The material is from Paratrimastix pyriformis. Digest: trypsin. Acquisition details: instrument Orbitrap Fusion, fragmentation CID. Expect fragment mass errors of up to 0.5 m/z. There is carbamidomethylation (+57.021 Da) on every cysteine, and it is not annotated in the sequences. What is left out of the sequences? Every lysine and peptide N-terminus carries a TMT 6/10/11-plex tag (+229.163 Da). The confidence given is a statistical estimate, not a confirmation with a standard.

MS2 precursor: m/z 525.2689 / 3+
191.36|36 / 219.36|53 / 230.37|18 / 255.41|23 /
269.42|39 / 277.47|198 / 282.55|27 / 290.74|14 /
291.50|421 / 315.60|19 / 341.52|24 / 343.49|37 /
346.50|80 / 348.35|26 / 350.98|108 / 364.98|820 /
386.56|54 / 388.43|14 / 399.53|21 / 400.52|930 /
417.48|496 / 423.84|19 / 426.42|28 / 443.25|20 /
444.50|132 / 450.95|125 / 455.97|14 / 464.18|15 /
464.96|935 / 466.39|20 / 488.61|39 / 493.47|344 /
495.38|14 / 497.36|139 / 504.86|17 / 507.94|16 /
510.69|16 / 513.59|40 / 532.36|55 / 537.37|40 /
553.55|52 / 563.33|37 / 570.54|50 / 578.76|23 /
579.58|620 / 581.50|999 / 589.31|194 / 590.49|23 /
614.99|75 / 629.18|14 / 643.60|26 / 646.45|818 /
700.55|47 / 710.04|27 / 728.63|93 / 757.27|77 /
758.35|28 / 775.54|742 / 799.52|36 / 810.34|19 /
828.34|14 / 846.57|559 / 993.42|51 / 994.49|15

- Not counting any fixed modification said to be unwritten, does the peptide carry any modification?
  No, there is none to report.

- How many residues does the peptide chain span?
  13 residues.

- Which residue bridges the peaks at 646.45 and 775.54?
  Observed 129.09, residue mass 129.04, matched to glutamate (E).

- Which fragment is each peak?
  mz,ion
346.50,y3 +GNR
417.48,y4 +A
532.36,y5 +D
589.31,y6 +G
646.45,y7 +G
775.54,y8 +E
846.57,y9 +A
497.36,y10^2 +F
343.49,b1 +L
444.50,b2 +T
581.50,b3 +H
291.50,b3^2
728.63,b4 +F
364.98,b4^2
799.52,b5 +A
400.52,b5^2
464.96,b6^2 +E
493.47,b7^2 +G
579.58,b9^2 +GD
614.99,b10^2 +A
643.60,b11^2 +G
426.42,b2-H2O
570.54,b9-H2O^2
553.55,a3
590.49,y6 isotope

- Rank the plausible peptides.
  LTHFAEGGDAGNR
Match probability: 0.99

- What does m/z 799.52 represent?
  The ion b5 accounts for m/z 799.52: the first 5 residues (LTHFA), charge 1+.

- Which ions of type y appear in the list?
  y3, y4, y5, y6, y7, y8, y9 and y10.

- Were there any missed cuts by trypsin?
  No.

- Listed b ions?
  b1, b2, b3, b4, b5, b6, b7, b9, b10 and b11.